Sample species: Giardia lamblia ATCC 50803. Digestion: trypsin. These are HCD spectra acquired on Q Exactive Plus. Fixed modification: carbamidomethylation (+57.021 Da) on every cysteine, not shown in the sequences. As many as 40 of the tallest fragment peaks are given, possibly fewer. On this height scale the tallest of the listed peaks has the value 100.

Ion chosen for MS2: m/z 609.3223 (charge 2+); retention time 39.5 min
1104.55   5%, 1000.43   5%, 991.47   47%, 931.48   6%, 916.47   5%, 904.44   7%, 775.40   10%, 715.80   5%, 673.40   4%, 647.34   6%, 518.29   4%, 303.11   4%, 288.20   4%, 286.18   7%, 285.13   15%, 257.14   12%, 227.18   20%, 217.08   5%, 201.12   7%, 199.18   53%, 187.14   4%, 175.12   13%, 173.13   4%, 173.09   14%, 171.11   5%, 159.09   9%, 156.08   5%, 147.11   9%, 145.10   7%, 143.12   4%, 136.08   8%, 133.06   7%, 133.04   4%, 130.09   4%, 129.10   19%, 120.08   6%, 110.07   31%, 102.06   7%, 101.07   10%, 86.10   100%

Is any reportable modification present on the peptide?
No, there is none to report.

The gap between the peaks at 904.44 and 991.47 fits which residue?
The spacing of 87.03 matches serine (S), whose residue mass is 87.03.

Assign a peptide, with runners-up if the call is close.
ILSEQEETIR
Confidence: firm

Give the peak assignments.
175.12	y1
288.20	y2
518.29	y4
647.34	y5
775.40	y6
904.44	y7
991.47	y8
1104.55	y9
227.18	b2
199.18	a2
173.13	internal-LS-CO
201.12	internal-LS
217.08	internal-SE
86.10	Imm-L/I
101.07	Imm-Q
102.06	Imm-E

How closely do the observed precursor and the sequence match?
Calculated m/z: 609.3222; error: +0.1 ppm.